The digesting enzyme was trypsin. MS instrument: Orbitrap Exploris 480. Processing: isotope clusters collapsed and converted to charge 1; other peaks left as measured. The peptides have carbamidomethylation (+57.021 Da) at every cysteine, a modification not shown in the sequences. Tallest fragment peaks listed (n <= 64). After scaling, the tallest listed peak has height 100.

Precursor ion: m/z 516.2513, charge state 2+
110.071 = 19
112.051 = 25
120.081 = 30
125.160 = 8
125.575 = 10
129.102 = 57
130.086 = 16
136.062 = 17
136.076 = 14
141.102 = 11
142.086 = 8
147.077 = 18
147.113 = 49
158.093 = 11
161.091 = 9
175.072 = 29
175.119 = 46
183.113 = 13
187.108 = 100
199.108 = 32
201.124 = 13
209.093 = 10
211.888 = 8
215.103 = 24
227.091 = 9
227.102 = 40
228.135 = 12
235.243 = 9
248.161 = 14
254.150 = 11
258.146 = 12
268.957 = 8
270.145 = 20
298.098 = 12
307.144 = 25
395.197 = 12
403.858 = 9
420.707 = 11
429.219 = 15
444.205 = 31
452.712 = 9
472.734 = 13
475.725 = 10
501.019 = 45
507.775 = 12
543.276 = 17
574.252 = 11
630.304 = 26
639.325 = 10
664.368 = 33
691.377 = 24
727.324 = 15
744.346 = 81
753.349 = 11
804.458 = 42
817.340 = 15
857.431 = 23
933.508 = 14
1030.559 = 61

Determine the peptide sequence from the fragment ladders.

The precursor has m/z 516.2513 and charge 2+, which gives a neutral mass of 1030.488 Da.

The y series goes from the C-terminus, and its starting value is water plus a proton (19.018):
y1 147.113: +128.095 = K
y2 307.144: +160.031 = C(+57.02)
y3 444.205: +137.061 = H
y4 543.276: +99.071 = V
y5 630.304: +87.028 = S
y6 744.346: +114.042 = N
y7 857.431: +113.085 = L/I
Last y ion to whole peptide (MH+): 174.06 = possibly S + S

That gives (174.06 Da)LNSVHCK; these steps do not settle the rest. Mass does not tell L from I, so L stands for either.

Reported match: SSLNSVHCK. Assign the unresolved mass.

The gap of 174.06 is SS, calculated 174.064.
The peptide's calculated mass is 1030.487 Da.

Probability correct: 99%
Labelled peaks:
744.346  y6
129.102  y1-H2O
147.113  y1
444.205  y3
175.072  b2
630.304  y5
307.144  y2
857.431  y7
270.145  b3-H2O
110.071  H immonium
147.077  a2
543.276  y4
130.086  y1-NH3
429.219  y7(2+)
727.324  y6-NH3
472.734  y8(2+)
420.707  y7-NH3(2+)